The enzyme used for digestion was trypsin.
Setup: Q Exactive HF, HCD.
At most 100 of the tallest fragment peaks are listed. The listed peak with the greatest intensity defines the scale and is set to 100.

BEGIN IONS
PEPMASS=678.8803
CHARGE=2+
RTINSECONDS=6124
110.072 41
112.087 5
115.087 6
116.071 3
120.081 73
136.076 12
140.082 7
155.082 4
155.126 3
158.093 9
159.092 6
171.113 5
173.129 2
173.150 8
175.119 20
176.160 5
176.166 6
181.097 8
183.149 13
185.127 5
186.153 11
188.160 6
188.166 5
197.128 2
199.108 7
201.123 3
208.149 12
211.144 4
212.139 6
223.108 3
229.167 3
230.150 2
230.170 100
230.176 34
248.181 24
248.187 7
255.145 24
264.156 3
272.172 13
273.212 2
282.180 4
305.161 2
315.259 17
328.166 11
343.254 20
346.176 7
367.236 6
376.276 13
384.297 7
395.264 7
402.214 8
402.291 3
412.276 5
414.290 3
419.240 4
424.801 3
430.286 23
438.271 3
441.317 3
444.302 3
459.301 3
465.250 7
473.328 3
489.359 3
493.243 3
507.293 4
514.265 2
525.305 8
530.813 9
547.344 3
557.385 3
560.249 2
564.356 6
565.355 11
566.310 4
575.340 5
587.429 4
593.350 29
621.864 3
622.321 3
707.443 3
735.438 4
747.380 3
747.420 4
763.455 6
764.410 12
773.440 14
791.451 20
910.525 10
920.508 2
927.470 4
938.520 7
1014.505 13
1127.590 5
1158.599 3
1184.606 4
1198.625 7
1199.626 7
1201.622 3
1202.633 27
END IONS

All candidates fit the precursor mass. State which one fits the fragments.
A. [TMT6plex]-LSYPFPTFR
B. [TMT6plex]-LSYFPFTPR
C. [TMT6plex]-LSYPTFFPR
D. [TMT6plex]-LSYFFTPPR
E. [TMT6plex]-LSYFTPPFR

C; [TMT6plex]-LSYPTFFPR. Count of matched b and y ions: 7 for A, 8 for B, 12 for C, 8 for D and 9 for E.

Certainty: 99%
Marked peaks:
| m/z | ion |
|---|---|
| 175.12 | y1 +R |
| 272.17 | y2 +P |
| 419.24 | y3 +F |
| 566.31 | y4 +F |
| 764.41 | y6 +PT |
| 927.47 | y7 +Y |
| 1014.51 | y8 +S |
| 343.25 | b1 +[TMT6plex]-L |
| 430.29 | b2 +S |
| 593.35 | b3 +Y |
| 791.45 | b5 +PT |
| 938.52 | b6 +F |
| 158.09 | y1-NH3 |
| 255.15 | y2-NH3 |
| 402.21 | y3-NH3 |
| 747.38 | y6-NH3 |
| 412.28 | b2-H2O |
| 575.34 | b3-H2O |
| 773.44 | b5-H2O |
| 920.51 | b6-H2O |
| 315.26 | a1 |
| 402.29 | a2 |
| 565.36 | a3 |
| 763.46 | a5 |
| 910.53 | a6 |
| 328.17 | int. PTF-H2O |
| 346.18 | int. PTF |
| 493.24 | int. PTFF |
| 112.09 | immonium R-NH3 |
| 120.08 | immonium F |
| 136.08 | immonium Y |
| 230.17 | intact tag |